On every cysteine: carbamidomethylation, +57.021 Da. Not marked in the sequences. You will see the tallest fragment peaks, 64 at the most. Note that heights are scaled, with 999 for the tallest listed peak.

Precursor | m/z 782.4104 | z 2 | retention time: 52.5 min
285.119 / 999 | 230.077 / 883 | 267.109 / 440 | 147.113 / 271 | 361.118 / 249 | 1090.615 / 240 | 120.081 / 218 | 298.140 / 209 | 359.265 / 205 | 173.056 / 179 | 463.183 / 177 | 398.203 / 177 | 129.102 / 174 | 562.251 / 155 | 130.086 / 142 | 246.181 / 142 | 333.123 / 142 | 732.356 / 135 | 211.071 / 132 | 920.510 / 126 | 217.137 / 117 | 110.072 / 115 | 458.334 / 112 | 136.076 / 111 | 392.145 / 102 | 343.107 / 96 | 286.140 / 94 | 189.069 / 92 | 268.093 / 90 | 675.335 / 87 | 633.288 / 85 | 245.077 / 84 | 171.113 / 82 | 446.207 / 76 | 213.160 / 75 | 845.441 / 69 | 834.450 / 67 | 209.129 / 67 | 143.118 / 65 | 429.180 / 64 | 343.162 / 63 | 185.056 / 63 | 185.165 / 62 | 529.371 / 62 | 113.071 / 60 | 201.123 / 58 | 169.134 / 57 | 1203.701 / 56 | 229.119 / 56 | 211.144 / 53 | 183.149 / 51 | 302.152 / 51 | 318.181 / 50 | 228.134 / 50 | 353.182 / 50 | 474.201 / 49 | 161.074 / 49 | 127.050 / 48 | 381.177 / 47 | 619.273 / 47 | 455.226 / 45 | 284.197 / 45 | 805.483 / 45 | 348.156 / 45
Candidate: GDGMLGLDEFAVLVK
Chance of being right: 0.50
Also possible: GDGMIGIDEFAVLVK (0.50)
What each peak is for the leading candidate: 147.11 [y1]; 246.18 [y2]; 359.27 [y3]; 458.33 [y4]; 529.37 [y5]; 805.48 [y7]; 920.51 [y8]; 1090.62 [y10]; 1203.70 [y11]; 173.06 [b2]; 230.08 [b3]; 361.12 [b4]; 474.20 [b5]; 129.10 [y1-H2O]; 130.09 [y1-NH3]; 343.11 [b4-H2O]; 333.12 [a4]; 446.21 [a5]; 284.20 [int(LGL)]; 286.14 [int(GLD)]; 302.15 [int(GML)]; 318.18 [int(FAV)]; 348.16 [int(EFA)]; 392.15 [int(DEF)]; 463.18 [int(DEFA)]; 120.08 [immonium F]

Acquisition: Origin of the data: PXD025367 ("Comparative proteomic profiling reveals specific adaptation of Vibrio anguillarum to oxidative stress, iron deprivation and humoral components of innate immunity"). Experimental condition: organism: Vibrio anguillarum. The digestion used trypsin. For these measurements the instrument was Q Exactive and fragmentation was done by HCD.